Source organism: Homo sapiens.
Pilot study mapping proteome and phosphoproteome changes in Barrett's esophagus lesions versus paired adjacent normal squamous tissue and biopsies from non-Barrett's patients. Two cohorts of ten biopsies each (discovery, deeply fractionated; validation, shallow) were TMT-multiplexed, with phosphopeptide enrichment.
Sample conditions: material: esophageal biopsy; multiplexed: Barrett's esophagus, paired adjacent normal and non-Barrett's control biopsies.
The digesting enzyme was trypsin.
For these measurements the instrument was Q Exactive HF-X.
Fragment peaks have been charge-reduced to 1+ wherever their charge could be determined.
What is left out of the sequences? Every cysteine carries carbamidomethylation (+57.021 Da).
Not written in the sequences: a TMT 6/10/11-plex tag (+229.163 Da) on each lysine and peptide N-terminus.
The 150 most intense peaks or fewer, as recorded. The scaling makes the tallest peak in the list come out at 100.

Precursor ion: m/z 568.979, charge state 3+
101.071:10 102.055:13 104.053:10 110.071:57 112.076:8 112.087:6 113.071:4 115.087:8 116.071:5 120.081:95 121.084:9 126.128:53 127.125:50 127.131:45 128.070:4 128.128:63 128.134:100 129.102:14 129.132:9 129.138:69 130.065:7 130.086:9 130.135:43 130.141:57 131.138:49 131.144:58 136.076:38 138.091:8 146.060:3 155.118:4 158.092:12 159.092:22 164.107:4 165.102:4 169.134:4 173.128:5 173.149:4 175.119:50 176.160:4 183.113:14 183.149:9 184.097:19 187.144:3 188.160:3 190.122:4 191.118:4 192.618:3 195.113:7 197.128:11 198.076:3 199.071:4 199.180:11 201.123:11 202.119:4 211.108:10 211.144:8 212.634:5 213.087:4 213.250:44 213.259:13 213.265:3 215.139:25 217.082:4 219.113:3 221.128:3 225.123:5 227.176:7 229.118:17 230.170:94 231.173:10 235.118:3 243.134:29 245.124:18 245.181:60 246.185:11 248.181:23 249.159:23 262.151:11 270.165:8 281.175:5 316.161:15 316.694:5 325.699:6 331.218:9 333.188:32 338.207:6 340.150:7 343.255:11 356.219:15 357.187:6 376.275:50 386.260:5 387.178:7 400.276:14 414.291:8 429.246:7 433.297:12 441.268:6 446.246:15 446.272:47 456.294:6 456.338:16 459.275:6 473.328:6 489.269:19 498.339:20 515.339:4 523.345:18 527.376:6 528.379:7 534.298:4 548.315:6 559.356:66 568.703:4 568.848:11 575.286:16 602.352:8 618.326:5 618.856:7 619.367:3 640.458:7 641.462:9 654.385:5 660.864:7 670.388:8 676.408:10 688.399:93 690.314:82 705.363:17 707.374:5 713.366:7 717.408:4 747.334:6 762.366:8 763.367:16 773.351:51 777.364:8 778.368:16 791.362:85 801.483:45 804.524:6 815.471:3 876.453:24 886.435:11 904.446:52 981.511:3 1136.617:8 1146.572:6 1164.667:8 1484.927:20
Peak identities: {"102.055": "immonium E", "112.087": "immonium R-NH3", "126.128": "reporter ion", "127.125": "reporter ion", "127.131": "reporter ion", "128.128": "reporter ion", "128.134": "reporter ion", "129.132": "reporter ion", "129.138": "reporter ion", "130.135": "reporter ion", "130.141": "reporter ion", "131.138": "reporter ion", "131.144": "reporter ion", "158.092": "y1-NH3", "175.119": "y1", "230.170": "cleaved tag", "231.173": "cleaved tag 13C", "245.124": "y2-NH3", "262.151": "y2", "316.161": "y3-NH3", "331.218": "b1", "333.188": "y3", "338.207": "internal LIE-H2O", "356.219": "internal LIE", "429.246": "y4-NH3", "446.246": "b2", "446.272": "y4", "559.356": "y5", "575.286": "b3", "670.388": "y6-H2O", "688.399": "y6", "690.314": "b4", "763.367": "a5", "773.351": "b5-H2O", "791.362": "b5", "801.483": "y7", "876.453": "a6", "886.435": "b6-H2O", "904.446": "b6", "1146.572": "b8"}
Candidate: TDEDTLIEILASR 0.99
Mods: only the fixed ones; Molecular formula: C70[13C]4H126N17[15N]O27; Monoisotopic mass: 1703.9144 Da; Explained intensity: 56%; Backbone bonds with an ion: 12 of 12; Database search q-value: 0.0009; From protein: Annexin A1 (ANXA1, P04083); Taxon: Homo sapiens; Neutral mass: 1703.915 Da; Specificity: one end was not made by the enzyme; Stretches of unproven order: none